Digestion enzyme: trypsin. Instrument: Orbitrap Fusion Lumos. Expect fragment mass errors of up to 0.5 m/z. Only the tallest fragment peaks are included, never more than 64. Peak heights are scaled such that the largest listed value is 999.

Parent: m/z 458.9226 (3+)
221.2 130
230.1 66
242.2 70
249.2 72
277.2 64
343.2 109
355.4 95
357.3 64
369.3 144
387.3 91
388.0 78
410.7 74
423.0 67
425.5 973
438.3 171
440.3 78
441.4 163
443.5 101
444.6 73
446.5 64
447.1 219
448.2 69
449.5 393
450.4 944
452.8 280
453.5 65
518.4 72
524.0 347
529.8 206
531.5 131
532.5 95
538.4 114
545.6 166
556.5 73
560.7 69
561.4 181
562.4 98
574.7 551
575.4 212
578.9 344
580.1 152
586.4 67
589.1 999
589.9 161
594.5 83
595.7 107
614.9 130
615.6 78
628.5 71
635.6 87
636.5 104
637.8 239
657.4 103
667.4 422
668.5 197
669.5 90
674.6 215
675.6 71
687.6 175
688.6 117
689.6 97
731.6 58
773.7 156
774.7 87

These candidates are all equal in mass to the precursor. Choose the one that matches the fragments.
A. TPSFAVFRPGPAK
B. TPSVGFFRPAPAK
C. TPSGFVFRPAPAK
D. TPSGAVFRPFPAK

Best fit: C
Matches (b and y ions) = 6 for A, 7 for B, 9 for C and 6 for D.

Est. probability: 0.90
Ion assignments: 242.2 -> y5++; 343.2 -> b4; 425.5 -> y12+++; 443.5 -> y8++; 545.6 -> y10++; 589.1 -> y11++; 614.9 -> b12++